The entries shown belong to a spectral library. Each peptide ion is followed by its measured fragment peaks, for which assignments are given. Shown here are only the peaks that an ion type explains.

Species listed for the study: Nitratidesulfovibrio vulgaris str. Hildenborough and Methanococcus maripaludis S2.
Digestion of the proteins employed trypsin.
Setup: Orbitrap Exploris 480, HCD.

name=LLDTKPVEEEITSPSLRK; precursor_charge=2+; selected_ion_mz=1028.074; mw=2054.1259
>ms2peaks
1. {129.103, 34} (y1-H2O)
2. {129.114, 3} (immonium R)
3. {199.181, 10} (a2)
4. {212.140, 3} (internal TK-H2O)
5. {217.082, 7} (internal DT)
6. {227.176, 9} (b2)
7. {230.151, 19} (internal TK)
8. {327.167, 11} (internal DTK-H2O)
9. {330.168, 3} (internal LDT)
10. {342.203, 14} (b3)
11. {345.178, 8} (internal DTK)
12. {415.254, 3} (a4)
13. {425.241, 5} (b4-H2O)
14. {443.251, 31} (b4)
15. {553.335, 11} (b5-H2O)
16. {571.345, 15} (b5)
17. {600.384, 10} (y5)
18. {668.404, 2} (b6)
19. {687.419, 9} (y6)
20. {742.907, 14} (y13^2)
21. {767.476, 5} (b7)
22. {788.467, 9} (y7)
23. {806.952, 12} (y14^2)
24. {857.477, 24} (y15^2)
25. {896.518, 3} (b8)
26. {901.560, 6} (y8)
27. {914.988, 8} (y16^2)
28. {955.023, 3} (b17^2)
29. {955.524, 5} (b17^2 isotope)
30. {971.530, 2} (y17^2)
31. {1013.573, 3} (y9-NH3)
32. {1019.076, 10} (p-H2O^2)
33. {1019.571, 17} (p-NH3^2)
34. {1030.597, 6} (y9)
35. {1154.611, 3} (b10)
36. {1159.635, 11} (y10)
37. {1288.675, 8} (y11)
38. {1369.745, 2} (y12-H2O)
39. {1387.769, 4} (y12)
40. {1466.802, 3} (y13-H2O)
41. {1467.806, 4} (y13-NH3)
42. {1484.801, 100} (y13)
How sure: high, 99%

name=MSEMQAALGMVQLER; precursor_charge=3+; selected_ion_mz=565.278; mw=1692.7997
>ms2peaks
1. {101.071, 8} (immonium Q)
2. {102.055, 7} (immonium E)
3. {104.053, 29} (immonium M)
4. {175.120, 25} (y1)
5. {189.070, 5} (internal GM)
6. {200.140, 21} (internal VQ-CO)
7. {219.081, 6} (b2)
8. {228.136, 12} (internal VQ)
9. {304.163, 8} (y2)
10. {330.113, 7} (b3-H2O)
11. {348.123, 7} (b3)
12. {417.247, 23} (y3)
13. {473.260, 5} (y8^2)
14. {527.302, 7} (y4-H2O)
15. {528.281, 5} (y4-NH3)
16. {545.305, 52} (y4)
17. {644.377, 52} (y5)
18. {678.264, 21} (b6)
19. {731.291, 6} (b7-H2O)
20. {749.297, 17} (b7)
21. {775.419, 19} (y6)
22. {832.439, 100} (y7)
23. {919.413, 11} (b9)
24. {945.522, 30} (y8)
How sure: high, 99%

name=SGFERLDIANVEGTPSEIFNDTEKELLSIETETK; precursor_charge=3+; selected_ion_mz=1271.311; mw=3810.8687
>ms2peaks
1. {120.082, 13} (immonium F)
2. {129.103, 28} (y1-H2O)
3. {147.114, 14} (y1)
4. {248.161, 43} (y2)
5. {314.137, 14} (internal PSE)
6. {478.253, 41} (y4)
7. {552.280, 11} (b10^2)
8. {601.813, 15} (b11^2)
9. {607.298, 42} (y5)
10. {645.865, 11} (y11^2)
11. {720.386, 19} (y6)
12. {745.374, 12} (b14^2)
13. {760.914, 15} (y13^2)
14. {761.410, 20} (y13^2 isotope)
15. {805.389, 38} (b7)
16. {807.414, 57} (y7)
17. {875.443, 12} (y15^2)
18. {918.477, 31} (b8)
19. {920.493, 45} (y8)
20. {948.979, 15} (y16^2)
21. {949.471, 26} (b18-H2O^2)
22. {989.508, 17} (b9)
23. {1005.526, 11} (y17^2)
24. {1033.589, 25} (y9)
25. {1103.542, 22} (b10)
26. {1162.093, 56} (y20^2)
27. {1162.593, 100} (y20^2 isotope)
28. {1202.615, 33} (b11)
29. {1241.140, 19} (y22^2)
30. {1265.293, 58} (p-H2O^3)
31. {1290.717, 16} (y11)
32. {1305.654, 12} (y23^2)
33. {1331.664, 36} (b12)
34. {1388.675, 11} (b13)
35. {1390.176, 13} (b25^2)
36. {1446.705, 17} (b26^2)
37. {1489.734, 66} (b14)
38. {1503.241, 11} (b27^2)
39. {1503.748, 25} (b27^2 isotope)
40. {1520.784, 12} (y13)
41. {1538.261, 9} (b28-NH3^2)
How sure: high, 99%

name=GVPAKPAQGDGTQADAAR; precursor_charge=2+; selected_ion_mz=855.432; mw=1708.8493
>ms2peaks
1. {129.103, 41} (a2)
2. {175.120, 3} (y1)
3. {254.151, 6} (b3)
4. {297.193, 73} (a4)
5. {317.194, 9} (y3)
6. {325.188, 6} (b4)
7. {593.347, 3} (internal PAKPAQ)
8. {629.294, 8} (y13^2)
9. {693.354, 12} (y14^2)
10. {768.875, 3} (y16-NH3^2)
11. {777.391, 59} (y16^2)
12. {777.891, 69} (y16^2 isotope)
13. {789.385, 12} (y8)
14. {846.926, 5} (p-NH3^2)
15. {847.431, 6} (p-NH3^2 isotope)
16. {921.489, 2} (b10)
17. {961.439, 11} (y10)
18. {1089.501, 4} (y11)
19. {1160.546, 3} (y12)
20. {1239.579, 2} (y13-H2O)
21. {1240.567, 2} (y13-NH3)
22. {1257.587, 100} (y13)
23. {1385.683, 4} (y14)
24. {1393.683, 2} (b15)
How sure: fairly high, 90%